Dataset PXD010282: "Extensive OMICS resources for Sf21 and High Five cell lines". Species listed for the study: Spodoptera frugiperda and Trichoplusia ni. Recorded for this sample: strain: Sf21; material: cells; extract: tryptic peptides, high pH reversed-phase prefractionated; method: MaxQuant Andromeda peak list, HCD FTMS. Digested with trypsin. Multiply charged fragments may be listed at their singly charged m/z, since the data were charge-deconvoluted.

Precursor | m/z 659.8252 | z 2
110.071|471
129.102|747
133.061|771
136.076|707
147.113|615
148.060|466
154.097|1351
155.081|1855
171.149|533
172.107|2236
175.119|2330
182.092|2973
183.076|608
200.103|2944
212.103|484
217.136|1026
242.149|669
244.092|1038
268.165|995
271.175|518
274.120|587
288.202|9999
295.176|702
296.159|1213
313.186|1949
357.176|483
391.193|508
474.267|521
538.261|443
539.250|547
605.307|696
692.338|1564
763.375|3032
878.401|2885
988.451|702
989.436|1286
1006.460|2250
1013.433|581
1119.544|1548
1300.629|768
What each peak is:
ion	m/z
y1 +R	175.119
y2 +L	288.202
y4 +AD	474.267
y5 +M	605.307
y6 +S	692.338
y7 +A	763.375
y8 +D	878.401
y9 +Q	1006.460
y10 +I	1119.544
b2 +QA	200.103
b3 +I	313.186
y2-NH3	271.175
y9-H2O	988.451
y9-NH3	989.436
b2-H2O	182.092
b2-NH3	183.076
b3-H2O	295.176
b3-NH3	296.159
b5-H2O	538.261
b5-NH3	539.250
b10-H2O	1013.433
a2	172.107
internal-IQ	242.149
internal-QD	244.092
internal-IQD	357.176
Assignment: QAIQDASMADLR
Match probability: 99%
Other candidates: n/a
Chemical formula: C53H91N17O20S; Cleavages seen: 9 of 11; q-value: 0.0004; Order not fixed by the main ion series: Q1-A2, A9-D10